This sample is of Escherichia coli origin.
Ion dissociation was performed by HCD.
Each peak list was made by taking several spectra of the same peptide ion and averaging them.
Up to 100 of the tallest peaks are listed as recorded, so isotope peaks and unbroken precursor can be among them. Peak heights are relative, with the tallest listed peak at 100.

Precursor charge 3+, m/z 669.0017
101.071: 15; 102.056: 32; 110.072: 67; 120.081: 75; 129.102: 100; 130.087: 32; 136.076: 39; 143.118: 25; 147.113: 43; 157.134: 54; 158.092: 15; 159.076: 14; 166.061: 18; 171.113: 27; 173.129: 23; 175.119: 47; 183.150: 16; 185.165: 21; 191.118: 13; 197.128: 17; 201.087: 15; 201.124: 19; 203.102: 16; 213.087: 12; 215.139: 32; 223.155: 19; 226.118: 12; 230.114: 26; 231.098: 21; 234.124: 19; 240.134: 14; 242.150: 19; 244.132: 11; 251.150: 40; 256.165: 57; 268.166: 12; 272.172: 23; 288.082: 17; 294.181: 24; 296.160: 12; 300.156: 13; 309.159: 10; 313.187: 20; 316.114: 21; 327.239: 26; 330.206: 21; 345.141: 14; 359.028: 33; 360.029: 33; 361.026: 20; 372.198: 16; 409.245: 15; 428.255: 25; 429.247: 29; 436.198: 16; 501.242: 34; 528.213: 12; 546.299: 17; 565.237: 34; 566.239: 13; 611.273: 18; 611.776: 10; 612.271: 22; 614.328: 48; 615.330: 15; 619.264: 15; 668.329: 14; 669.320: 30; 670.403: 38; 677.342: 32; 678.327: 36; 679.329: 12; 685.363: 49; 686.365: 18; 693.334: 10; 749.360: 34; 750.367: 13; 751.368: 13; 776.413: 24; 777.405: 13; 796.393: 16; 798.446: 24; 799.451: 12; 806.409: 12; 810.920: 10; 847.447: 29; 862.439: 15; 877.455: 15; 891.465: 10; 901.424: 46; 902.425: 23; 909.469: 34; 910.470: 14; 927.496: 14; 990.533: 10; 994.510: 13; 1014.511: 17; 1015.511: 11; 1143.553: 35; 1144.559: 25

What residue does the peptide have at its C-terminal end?
R, that is, arginine.

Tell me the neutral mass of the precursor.
2003.983 Da, from (m/z − 1.00728) × 3.

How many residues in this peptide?
Its length is 18 residues.

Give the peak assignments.
- 175.119: y1
- 436.198: y3
- 565.237: y4
- 678.327: y5
- 749.360: y6
- 862.439: y7
- 901.424: b9
- 1014.511: b10
- 1143.553: b11
- 158.092: y1-NH3
- 372.198: y3-CH4SO
- 501.242: y4-CH4SO
- 614.328: y5-CH4SO
- 685.363: y6-CH4SO
- 798.446: y7-CH4SO
- 927.496: y8-CH4SO
- 776.413: b15-H2O++
- 102.056: Imm-E
- 566.239: y4 isotope
- 615.330: y5-CH4SO isotope
- 679.329: y5 isotope
- 686.365: y6-CH4SO isotope
- 750.367: y6 isotope
- 799.451: y7-CH4SO isotope
- 902.425: b9 isotope
- 1015.511: b10 isotope
- 1144.559: b11 isotope

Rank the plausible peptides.
KALTEAN[Deamidated]GDIELAIENM[Oxidation]R
Confidence in the match: 0.99

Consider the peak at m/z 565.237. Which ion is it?
The ion at m/z 565.237 is y4, corresponding to the last 4 residues (ENMR), charge 1+.

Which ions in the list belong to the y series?
y1, y3, y4, y5, y6 and y7.